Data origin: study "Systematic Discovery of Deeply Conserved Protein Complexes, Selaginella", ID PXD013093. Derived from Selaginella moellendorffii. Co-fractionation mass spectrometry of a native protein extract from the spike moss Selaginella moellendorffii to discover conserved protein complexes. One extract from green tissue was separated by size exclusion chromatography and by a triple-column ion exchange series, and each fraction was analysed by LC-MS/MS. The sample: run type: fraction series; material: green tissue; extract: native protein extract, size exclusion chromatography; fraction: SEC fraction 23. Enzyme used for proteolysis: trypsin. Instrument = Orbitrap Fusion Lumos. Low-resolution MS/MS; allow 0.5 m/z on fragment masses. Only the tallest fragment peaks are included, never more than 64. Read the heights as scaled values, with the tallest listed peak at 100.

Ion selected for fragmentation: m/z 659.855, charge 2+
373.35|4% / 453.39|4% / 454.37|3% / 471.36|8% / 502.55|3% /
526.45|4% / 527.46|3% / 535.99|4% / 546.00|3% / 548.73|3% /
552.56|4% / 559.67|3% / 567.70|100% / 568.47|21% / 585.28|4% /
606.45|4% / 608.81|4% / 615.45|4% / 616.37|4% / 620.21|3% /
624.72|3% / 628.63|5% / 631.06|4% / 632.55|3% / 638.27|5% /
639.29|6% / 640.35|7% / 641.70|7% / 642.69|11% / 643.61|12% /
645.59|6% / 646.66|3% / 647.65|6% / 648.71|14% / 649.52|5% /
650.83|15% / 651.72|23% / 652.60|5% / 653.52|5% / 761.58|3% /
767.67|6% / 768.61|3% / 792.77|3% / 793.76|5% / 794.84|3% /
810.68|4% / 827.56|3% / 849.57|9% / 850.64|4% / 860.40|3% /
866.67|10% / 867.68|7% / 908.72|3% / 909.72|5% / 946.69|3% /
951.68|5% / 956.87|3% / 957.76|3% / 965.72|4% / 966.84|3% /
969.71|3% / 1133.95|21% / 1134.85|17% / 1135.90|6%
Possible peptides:
- GQPAVVQIYESK (confidence 99%)
Monoisotopic mass: 1317.6929 Da; Explained intensity: 45%; Bonds covered: 6 of 11; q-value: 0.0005; Species: Selaginella moellendorffii; Neutral mass: 1317.695 Da; Order not fixed by the main ion series: G1-Q2, P3-A4, Q7-I8, E10-K12
Fragment assignments: 453.39 = b5; 526.45 = y4; 552.56 = b6; 567.70 = y10²⁺; 650.83 = precursor-H2O²⁺; 767.67 = y6; 768.61 = y6 M+1; 793.76 = b8; 794.84 = b8 M+1; 849.57 = y7-NH3; 850.64 = y7-NH3 M+1; 866.67 = y7; 956.87 = b9; 965.72 = y8; 966.84 = y8 M+1; 1133.95 = y10; 1134.85 = y10 M+1